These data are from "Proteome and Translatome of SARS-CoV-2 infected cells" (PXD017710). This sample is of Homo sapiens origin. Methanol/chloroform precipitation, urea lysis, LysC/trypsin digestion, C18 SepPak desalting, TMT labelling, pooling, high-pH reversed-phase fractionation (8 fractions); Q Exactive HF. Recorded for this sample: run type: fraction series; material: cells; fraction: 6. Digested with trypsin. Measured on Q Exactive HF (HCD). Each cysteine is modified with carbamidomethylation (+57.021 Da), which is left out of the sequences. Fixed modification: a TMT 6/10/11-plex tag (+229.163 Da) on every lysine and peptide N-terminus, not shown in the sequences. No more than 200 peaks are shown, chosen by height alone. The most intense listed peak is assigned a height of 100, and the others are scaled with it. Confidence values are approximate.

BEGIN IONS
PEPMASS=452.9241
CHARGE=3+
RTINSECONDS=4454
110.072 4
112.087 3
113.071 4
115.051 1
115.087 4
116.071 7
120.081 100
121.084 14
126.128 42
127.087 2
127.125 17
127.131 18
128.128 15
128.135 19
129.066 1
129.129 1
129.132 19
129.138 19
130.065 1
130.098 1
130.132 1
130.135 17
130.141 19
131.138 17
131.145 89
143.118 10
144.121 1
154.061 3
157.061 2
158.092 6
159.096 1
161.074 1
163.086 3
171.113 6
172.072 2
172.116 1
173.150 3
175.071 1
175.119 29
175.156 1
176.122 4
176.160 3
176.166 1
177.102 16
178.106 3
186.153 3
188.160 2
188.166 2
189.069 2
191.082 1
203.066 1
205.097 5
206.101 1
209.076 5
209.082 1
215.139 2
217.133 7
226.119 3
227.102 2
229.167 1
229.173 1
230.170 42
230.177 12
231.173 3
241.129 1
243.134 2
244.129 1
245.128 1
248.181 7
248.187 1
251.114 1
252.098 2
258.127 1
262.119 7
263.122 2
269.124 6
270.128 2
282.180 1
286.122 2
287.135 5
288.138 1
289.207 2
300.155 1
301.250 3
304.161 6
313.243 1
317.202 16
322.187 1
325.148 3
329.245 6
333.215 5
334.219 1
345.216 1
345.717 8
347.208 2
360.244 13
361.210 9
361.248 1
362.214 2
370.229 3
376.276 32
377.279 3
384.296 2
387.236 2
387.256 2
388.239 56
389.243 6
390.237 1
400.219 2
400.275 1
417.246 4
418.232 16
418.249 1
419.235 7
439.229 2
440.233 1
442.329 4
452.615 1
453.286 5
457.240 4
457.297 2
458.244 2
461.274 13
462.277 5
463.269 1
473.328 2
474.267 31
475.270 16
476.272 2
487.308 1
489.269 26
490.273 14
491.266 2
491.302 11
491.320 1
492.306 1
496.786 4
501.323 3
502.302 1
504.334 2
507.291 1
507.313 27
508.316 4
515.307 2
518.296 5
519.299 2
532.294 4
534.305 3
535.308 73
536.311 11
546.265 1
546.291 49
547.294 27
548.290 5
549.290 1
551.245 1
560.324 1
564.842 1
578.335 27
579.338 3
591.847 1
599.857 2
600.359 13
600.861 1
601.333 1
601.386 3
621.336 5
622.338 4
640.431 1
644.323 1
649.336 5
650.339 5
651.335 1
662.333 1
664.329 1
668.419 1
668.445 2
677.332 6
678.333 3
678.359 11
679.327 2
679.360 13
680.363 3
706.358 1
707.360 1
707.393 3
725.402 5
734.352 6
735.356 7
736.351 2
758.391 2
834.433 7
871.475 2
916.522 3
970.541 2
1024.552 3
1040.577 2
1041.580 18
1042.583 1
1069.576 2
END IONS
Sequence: SAFPFSDK - near certain
Elemental formula: C58[13C]8H99N11[15N]2O17 | Matched intensity: 52% | Cleavages seen: 7 of 7 | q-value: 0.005 | From protein: Clathrin interactor 1 (CLINT1, Q14677) | Protein positions: 193-200 | Organism: Homo sapiens | Precursor neutral mass: 1355.750 Da | Stretches of unproven order: none
Ions assigned:
immonium F	120.081
immonium F isotope	121.084
tag reporter	126.128
tag reporter	127.125
tag reporter	127.131
tag reporter	128.128
tag reporter	128.135
tag reporter	129.129
tag reporter	129.132
tag reporter	129.138
tag reporter	130.132
tag reporter	130.135
tag reporter	130.141
tag reporter	131.138
tag reporter	131.145
internal-SD-CO	175.071
internal-SD	203.066
internal-FP-CO	217.133
cleaved tag	230.170
cleaved tag isotope	231.173
internal-FP	245.128
a1	289.207
b1	317.202
a2	360.244
a2 isotope	361.248
b2-H2O	370.229
y1	376.276
y1 isotope	377.279
b2	388.239
b2 isotope	389.243
y2	491.302
y2 isotope	492.306
a3	507.313
a3 isotope	508.316
b3	535.308
b3 isotope	536.311
y3-H2O	560.324
y3	578.335
y3 isotope	579.338
y4-H2O	707.393
y4	725.402
Apparently also in the isolation window: MGAGMGFGLER (3+), giving y1 175.119, y2 304.161, y3 417.246, b2 418.232, y4 474.267, b3 489.269, b4 546.291, y5 621.336, b5 677.332, y6 678.359, b6 734.352